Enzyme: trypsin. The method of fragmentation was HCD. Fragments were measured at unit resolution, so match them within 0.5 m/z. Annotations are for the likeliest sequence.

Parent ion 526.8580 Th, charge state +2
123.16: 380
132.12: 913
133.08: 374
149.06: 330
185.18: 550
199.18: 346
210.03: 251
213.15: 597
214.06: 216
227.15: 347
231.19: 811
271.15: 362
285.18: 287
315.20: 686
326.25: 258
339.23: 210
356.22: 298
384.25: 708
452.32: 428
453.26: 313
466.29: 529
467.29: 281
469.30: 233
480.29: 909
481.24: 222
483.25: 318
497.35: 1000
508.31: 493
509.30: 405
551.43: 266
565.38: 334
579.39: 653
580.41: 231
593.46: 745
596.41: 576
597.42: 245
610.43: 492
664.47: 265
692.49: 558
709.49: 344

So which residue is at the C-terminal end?
Leucine or isoleucine (L/I)

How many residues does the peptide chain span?
Peptide length = 10 residues.

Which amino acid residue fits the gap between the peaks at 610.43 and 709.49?
A residue mass of 99.07, that of valine (V), matches the observed gap of 99.06.

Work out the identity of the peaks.
497.35 -> b(5), 132.12 -> y(1), 231.19 -> y(2), 213.15 -> y(2)-H2O, 610.43 -> b(6), 227.15 -> b(2), 199.18 -> a(2), 709.49 -> b(7), 326.25 -> y(3)-H2O, 469.30 -> a(5)

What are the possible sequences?
LLGNVLVIVL
Confidence: fairly high, 90%
Other candidates: LLGNVIVIVL [very low, 10%]
The I/L forms fit the peaks equally well.

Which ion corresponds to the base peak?
m/z 497.35 represents b(5), namely the first 5 residues (LLGNV), charge 1+.

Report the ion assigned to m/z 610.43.
The peak at m/z 610.43 comes from b(6), that is, the first 6 residues (LLGNVL), charge 1+.

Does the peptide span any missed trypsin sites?
The peptide contains none.

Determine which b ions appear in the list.
b2, b5, b6 and b7.